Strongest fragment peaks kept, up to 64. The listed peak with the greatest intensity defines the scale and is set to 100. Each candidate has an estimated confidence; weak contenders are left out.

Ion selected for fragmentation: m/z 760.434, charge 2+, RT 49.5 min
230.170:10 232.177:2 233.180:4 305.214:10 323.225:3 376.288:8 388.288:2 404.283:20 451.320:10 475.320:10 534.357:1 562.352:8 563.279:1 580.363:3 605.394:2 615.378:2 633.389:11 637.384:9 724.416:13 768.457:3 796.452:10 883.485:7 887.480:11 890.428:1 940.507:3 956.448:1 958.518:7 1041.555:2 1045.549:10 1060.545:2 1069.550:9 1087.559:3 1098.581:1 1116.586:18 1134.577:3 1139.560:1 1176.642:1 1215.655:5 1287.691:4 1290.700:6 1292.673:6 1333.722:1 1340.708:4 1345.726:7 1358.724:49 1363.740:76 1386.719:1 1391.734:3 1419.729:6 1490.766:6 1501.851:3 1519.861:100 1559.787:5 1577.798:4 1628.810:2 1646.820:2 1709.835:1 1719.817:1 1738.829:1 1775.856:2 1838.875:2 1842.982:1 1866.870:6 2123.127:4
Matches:
#1 [TMTpro]-VASAYSGEK[TMTpro] (confident)
Mods: a TMTpro tag on the N-terminus and a TMTpro tag on K9
Calculated monoisotopic mass: 1518.8539 Da
Bonds covered: 8 of 8
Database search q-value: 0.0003
Protein match: Protein bassoon (Bsn, O88778)
Protein's organism: Rattus norvegicus
Order not fixed by the main ion series: none
What each peak is:
y1: 451.32
y2: 580.36
y3: 637.38
y4: 724.42
y5: 887.48
y6: 958.52
y7: 1045.55
y8: 1116.59
b1: 404.28
b2: 475.32
b3: 562.35
b4: 633.39
b5: 796.45
b6: 883.49
b7: 940.51
b8: 1069.55
y8-H2O: 1098.58
b4-H2O: 615.38
a1: 376.29
a3: 534.36
a4: 605.39
a5: 768.46
a8: 1041.56
precursor: 1519.86
cleaved tag: 305.21

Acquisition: Source organism: Rattus norvegicus. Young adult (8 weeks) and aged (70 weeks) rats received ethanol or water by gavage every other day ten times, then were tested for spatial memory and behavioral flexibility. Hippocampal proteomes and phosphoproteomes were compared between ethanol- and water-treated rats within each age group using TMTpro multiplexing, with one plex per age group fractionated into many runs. Sample details: material: hippocampus; time: young adult (8 weeks old at start); tmt mix: ethanol gavage and water gavage rats; fraction: 4. Cleaved with trypsin. The measurements were made on Q Exactive HF.